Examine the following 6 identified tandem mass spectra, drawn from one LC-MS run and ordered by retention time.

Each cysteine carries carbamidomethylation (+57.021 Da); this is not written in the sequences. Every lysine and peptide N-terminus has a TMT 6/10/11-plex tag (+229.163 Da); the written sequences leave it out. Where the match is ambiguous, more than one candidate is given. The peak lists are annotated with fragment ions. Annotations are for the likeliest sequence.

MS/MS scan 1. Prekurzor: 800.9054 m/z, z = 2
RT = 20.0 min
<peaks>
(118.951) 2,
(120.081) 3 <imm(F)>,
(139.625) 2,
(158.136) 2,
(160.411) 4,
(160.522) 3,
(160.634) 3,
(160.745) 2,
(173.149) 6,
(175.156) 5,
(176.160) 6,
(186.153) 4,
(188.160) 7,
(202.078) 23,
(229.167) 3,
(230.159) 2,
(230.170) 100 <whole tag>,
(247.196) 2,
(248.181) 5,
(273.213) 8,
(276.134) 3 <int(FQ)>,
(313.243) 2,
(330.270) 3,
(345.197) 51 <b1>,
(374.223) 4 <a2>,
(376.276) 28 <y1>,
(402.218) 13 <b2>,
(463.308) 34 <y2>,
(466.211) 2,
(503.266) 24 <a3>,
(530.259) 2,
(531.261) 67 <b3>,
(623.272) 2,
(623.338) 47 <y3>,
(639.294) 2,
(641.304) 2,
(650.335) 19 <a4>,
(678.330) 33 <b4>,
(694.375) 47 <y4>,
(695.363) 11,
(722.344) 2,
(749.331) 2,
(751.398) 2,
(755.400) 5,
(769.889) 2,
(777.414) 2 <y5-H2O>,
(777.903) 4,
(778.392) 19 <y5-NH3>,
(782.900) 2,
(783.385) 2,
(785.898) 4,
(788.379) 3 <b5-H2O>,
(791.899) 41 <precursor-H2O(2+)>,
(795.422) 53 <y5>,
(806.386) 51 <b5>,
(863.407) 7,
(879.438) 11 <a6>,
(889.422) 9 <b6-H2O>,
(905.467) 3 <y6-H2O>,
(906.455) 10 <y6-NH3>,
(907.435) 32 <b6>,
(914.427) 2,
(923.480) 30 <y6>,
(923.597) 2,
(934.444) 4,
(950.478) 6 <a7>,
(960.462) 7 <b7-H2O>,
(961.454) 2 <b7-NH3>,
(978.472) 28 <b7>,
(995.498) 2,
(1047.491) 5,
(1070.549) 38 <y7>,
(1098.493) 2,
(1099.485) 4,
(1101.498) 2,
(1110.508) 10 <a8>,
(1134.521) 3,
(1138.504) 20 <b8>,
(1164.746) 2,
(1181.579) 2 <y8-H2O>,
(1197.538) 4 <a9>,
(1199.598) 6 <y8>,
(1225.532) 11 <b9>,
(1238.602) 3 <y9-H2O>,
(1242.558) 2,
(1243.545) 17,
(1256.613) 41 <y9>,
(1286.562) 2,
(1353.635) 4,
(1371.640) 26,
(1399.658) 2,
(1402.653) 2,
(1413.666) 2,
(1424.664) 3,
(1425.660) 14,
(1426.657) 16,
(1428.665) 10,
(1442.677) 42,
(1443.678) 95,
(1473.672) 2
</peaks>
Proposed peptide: DGEFQTACSK (confidence 0.99)
PTMs: only the fixed ones
Mass error: -0.4 ppm
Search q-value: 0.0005
Residues whose order the peaks leave open: none

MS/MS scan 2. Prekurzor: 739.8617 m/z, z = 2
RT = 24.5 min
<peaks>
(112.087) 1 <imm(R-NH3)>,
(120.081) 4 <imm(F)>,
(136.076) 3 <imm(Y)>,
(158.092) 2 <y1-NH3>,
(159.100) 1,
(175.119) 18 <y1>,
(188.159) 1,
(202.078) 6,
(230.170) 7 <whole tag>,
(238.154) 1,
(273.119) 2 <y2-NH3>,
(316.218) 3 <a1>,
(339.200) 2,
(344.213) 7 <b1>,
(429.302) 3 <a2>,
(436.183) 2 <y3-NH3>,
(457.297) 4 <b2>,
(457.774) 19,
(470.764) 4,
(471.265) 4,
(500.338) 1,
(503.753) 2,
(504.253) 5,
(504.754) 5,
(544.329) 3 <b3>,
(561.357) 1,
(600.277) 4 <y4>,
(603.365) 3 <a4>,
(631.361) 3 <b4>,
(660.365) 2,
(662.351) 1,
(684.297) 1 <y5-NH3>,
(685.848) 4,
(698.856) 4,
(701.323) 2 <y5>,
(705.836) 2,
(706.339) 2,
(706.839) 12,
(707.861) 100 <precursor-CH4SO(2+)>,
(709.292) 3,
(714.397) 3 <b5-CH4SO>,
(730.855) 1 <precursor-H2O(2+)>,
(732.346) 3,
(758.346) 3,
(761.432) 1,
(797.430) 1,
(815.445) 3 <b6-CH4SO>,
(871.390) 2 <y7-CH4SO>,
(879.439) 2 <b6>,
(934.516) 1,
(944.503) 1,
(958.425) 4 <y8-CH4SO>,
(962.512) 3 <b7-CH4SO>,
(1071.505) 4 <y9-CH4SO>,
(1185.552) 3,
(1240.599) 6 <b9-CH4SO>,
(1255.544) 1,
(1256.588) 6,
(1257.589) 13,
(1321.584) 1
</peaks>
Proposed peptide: NLSSM[Oxidation]TFYDR (confidence 0.99)
PTMs: oxidation on M5
Mass error: +1.0 ppm
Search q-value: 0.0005
Residues whose order the peaks leave open: F7-D9

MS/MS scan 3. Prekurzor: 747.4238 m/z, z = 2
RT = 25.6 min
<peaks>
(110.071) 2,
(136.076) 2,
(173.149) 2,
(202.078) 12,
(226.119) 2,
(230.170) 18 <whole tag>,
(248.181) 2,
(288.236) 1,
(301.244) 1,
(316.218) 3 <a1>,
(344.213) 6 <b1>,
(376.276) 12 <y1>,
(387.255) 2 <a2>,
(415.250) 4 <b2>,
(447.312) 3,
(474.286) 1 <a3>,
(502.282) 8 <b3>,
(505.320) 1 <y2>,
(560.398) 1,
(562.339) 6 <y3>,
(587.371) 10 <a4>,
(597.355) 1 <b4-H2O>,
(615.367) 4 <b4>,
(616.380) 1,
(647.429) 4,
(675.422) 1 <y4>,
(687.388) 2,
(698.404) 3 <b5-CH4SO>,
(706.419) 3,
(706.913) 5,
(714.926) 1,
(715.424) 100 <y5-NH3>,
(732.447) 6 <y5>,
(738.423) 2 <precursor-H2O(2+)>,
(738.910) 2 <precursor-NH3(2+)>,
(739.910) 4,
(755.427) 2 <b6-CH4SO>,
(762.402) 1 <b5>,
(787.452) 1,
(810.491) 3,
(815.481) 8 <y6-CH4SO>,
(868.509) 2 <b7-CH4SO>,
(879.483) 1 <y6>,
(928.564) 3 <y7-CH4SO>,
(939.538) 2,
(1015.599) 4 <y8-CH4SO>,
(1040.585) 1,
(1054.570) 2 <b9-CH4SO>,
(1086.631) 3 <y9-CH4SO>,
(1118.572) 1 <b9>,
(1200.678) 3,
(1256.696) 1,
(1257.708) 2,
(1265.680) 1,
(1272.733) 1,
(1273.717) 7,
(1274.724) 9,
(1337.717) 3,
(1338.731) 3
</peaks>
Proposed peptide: NASIM[Oxidation]GLGEK (confidence 0.99)
PTMs: oxidation on M5
Mass error: +0.4 ppm
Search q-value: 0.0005
Residues whose order the peaks leave open: none

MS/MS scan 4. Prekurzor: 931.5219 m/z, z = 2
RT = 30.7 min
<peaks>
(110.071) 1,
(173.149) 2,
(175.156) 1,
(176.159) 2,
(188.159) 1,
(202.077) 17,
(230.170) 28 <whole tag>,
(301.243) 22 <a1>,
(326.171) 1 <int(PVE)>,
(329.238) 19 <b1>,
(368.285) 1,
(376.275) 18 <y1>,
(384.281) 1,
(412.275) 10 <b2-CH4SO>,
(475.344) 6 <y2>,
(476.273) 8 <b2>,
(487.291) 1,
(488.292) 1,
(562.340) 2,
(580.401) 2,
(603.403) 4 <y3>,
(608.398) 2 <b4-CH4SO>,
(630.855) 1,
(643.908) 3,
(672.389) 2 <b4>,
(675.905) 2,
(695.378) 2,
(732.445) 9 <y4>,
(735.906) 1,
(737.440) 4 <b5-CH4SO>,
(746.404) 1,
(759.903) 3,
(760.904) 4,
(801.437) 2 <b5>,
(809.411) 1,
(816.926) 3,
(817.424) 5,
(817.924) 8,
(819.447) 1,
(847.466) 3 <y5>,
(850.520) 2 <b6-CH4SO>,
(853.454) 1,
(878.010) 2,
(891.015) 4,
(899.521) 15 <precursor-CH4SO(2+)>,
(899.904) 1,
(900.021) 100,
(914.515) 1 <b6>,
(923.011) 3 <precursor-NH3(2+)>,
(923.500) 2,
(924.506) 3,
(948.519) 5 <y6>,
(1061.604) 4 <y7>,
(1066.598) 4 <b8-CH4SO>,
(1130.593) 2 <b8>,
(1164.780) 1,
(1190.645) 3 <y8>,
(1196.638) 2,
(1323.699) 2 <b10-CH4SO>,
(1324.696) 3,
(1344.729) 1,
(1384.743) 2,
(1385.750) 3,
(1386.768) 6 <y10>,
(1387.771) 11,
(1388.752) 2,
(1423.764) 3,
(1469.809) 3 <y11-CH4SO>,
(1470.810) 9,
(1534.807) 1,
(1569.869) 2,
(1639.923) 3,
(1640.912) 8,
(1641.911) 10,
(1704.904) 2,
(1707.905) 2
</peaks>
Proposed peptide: VM[Oxidation]PVELTDEQVK (confidence 0.99)
PTMs: oxidation on M2
Mass error: +1.1 ppm
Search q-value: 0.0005
Residues whose order the peaks leave open: P3-V4

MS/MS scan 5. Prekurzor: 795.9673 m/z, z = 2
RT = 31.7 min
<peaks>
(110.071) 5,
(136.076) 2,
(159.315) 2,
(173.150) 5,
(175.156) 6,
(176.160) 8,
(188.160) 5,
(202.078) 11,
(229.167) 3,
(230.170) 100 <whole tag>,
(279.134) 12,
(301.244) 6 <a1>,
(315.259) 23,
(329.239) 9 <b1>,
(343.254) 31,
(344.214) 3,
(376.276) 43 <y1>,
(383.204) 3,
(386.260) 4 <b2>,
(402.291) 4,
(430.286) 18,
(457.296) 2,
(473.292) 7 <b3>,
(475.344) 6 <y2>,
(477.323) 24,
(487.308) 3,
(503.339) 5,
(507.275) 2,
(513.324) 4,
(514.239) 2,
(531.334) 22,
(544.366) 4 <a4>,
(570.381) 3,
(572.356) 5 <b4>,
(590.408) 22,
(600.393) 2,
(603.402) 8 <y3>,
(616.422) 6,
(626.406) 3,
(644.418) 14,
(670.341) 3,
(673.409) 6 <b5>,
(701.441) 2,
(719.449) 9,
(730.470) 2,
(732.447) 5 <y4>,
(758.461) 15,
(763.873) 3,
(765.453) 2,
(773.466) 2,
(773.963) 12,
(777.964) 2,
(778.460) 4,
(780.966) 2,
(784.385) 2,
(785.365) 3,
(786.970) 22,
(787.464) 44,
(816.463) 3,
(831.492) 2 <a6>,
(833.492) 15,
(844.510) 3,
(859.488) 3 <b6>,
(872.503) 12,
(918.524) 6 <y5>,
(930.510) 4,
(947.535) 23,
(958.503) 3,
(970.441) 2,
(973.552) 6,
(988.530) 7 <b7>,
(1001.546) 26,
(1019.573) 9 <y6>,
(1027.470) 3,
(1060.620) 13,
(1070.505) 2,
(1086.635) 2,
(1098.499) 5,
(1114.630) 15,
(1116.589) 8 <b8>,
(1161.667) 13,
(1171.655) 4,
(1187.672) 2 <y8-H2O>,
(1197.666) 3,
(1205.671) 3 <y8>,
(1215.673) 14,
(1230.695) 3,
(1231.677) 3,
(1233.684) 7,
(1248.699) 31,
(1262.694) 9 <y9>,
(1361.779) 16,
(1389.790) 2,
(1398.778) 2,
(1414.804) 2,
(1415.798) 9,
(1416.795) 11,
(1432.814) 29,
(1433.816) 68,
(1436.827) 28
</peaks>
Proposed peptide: VGSVTWEQVK (confidence 0.99)
PTMs: only the fixed ones
Mass error: +1.1 ppm
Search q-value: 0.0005
Residues whose order the peaks leave open: none

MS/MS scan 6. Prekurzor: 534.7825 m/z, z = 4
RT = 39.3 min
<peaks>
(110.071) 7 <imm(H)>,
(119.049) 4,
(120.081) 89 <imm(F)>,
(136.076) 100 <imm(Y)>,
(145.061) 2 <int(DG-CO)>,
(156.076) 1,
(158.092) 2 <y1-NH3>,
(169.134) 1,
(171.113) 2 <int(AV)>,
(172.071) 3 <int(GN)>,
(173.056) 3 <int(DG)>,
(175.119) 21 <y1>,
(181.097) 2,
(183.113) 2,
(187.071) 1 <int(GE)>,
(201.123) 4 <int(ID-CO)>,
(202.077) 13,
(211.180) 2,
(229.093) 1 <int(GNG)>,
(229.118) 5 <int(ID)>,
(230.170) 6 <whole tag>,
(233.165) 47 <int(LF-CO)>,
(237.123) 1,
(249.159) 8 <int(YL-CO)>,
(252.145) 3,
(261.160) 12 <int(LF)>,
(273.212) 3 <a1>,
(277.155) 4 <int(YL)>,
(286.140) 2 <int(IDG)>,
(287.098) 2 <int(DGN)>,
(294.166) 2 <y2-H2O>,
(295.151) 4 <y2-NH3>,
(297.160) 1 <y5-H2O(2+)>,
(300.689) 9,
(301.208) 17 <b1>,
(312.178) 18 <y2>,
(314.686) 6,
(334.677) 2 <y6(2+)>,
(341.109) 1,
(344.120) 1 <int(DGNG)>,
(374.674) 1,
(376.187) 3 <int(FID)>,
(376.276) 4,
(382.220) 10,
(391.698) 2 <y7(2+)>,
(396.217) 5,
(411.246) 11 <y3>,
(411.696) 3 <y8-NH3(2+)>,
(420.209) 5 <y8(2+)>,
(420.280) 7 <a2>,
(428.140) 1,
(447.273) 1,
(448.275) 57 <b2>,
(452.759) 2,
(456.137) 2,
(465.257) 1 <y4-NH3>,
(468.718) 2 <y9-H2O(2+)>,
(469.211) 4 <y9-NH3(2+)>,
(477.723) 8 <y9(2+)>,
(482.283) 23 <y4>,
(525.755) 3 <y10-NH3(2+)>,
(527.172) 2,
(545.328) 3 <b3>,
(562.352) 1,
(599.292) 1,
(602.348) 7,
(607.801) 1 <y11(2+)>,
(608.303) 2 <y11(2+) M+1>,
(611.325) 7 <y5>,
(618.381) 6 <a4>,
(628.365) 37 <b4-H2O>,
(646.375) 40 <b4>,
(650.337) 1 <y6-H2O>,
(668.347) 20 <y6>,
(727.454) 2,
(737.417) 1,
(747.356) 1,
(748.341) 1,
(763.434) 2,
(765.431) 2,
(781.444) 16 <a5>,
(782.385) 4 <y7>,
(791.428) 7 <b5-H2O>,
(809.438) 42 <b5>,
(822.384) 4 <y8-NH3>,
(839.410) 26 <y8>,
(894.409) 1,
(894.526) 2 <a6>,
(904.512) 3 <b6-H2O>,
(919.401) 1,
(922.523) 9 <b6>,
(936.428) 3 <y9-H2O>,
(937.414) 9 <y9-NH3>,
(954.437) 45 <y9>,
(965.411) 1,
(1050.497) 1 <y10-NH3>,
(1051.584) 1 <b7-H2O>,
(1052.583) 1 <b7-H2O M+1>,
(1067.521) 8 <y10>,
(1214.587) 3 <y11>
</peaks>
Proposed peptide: AFPTYLFIDGNGEAVHR (confidence 0.99)
PTMs: only the fixed ones
Mass error: +0.3 ppm
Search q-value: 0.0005
Residues whose order the peaks leave open: none

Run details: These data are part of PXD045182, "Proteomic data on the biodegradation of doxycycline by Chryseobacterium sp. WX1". This one is from Chryseobacterium sp. P567. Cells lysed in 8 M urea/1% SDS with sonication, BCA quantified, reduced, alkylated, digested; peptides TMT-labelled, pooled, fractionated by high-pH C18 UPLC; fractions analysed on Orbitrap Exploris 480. Conditions of this sample: strain: WX1; material: cells; time: 24 h; medium: doxycycline degradation medium. Peptides were generated by digestion with trypsin. These are HCD spectra acquired on Orbitrap Exploris 480.